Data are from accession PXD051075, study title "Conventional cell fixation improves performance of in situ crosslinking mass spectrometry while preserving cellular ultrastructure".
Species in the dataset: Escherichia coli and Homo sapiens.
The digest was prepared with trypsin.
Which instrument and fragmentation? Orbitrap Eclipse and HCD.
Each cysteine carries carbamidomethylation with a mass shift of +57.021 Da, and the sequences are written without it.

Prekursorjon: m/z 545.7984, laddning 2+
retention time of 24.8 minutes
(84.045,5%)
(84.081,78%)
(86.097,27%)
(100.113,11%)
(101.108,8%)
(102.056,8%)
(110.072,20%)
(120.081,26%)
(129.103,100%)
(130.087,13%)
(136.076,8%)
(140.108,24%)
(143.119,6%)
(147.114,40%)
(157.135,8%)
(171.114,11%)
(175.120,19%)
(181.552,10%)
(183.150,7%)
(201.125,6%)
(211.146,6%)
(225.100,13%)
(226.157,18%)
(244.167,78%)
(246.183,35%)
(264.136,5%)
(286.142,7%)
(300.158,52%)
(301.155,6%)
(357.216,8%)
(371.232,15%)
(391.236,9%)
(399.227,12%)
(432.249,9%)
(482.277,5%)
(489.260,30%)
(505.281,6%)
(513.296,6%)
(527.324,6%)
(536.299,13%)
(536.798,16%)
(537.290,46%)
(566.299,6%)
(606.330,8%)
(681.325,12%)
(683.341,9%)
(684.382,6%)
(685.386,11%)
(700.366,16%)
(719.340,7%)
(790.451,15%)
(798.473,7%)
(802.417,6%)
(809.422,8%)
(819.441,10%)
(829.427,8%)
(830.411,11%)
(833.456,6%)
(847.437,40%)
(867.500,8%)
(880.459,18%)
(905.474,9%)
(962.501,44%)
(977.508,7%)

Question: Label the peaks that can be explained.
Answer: y1-H2O 129.103; immonium K-NH3 84.081; y2 244.167; parent-NH3++ 537.290; y8 962.501; b7 847.437; y1 147.114; immonium F 120.081; y2-H2O 226.157; parent-H2O++ 536.798; b6 700.366; y6 790.451; y1-NH3 130.087; b7-NH3 830.411; a7 819.441; b6-NH3 683.341; y7 905.474; y3 391.236; y5 606.330; a1 101.108; b7-H2O 829.427; b3 301.155; y4 505.281

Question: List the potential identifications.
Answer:
  KGDK(+56.03)TNFPK (prob. 90%)

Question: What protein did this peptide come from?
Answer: Peptidyl-prolyl cis-trans isomerase FKBP3 (FKBP3, Q00688, Homo sapiens), residues 118 to 126.

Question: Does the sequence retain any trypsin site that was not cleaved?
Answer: Uncut after K1; total 1.

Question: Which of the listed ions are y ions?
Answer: y1, y2, y3, y4, y5, y6, y7 and y8.

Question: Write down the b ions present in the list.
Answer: b3, b6 and b7.